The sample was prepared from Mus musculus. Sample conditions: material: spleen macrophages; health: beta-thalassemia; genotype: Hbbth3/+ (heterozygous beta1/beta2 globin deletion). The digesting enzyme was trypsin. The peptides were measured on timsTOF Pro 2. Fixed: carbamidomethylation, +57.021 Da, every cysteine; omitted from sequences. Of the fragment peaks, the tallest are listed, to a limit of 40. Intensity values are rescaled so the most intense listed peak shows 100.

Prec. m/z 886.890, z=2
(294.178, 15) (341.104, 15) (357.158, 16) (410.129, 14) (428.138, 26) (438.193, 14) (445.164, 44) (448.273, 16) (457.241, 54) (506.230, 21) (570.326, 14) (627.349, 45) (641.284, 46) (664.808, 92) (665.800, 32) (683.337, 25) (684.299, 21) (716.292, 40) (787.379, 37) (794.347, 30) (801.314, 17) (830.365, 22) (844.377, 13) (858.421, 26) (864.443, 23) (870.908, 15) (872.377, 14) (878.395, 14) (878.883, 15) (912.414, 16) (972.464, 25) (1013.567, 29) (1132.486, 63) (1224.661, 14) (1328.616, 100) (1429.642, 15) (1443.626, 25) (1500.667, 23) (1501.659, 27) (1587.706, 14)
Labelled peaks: 294.178 y2 +FK | 457.241 y3 +Y | 570.326 y4 +L | 627.349 y5 +G | 787.379 y6 +C | 858.421 y7 +A | 972.464 y8 +N | 1132.486 y9 +C | 1328.616 y11 +PV | 664.808 y11^2 | 1443.626 y12 +D | 1500.667 y13 +G | 1587.706 y14 +S | 794.347 y14^2 | 445.164 b5 | 641.284 b7 +PV | 801.314 b8 +C | 428.138 b5-NH3 | 357.158 PVC internal | 1501.659 y13+i
Ranked matches: {"NASGDPVCNACGLYFK": "99%"}
Mods: only the fixed ones
Molecular formula: C75H113N21O25S2
Calculated monoisotopic mass: 1771.7658 Da
Bond coverage: 12 of 15
Protein's organism: Mus musculus